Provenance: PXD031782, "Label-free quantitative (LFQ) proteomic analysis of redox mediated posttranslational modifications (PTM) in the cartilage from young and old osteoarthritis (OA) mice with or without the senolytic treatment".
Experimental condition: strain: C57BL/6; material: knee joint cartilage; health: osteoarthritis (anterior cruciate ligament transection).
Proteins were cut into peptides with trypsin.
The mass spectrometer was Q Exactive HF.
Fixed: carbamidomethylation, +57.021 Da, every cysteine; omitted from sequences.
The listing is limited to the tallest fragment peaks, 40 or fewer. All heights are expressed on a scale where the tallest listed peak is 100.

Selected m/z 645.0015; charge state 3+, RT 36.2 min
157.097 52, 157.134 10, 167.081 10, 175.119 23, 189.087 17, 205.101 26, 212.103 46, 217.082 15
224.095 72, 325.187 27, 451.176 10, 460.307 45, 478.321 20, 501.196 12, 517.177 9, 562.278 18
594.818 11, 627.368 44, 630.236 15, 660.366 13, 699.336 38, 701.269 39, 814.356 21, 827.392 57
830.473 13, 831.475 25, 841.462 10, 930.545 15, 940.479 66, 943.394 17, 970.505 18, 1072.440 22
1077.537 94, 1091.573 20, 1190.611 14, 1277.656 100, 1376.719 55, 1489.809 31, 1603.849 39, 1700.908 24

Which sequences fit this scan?
TMPNLVSLHLQHCNIR
Certainty: 0.99
Lower-ranked matches: -

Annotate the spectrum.
| m/z | ion |
|---|---|
| 1277.656 | y10 |
| 1077.537 | y8 |
| 940.479 | y7 |
| 827.392 | y6 |
| 1376.719 | y11 |
| 212.103 | internal PN |
| 1603.849 | y13 |
| 699.336 | y5 |
| 1489.809 | y12 |
| 325.187 | internal PNL |
| 205.101 | a2 |
| 1700.908 | y14 |
| 175.119 | y1 |
| 562.278 | y4 |
| 1190.611 | y9 |

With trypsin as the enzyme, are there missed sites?
No, none.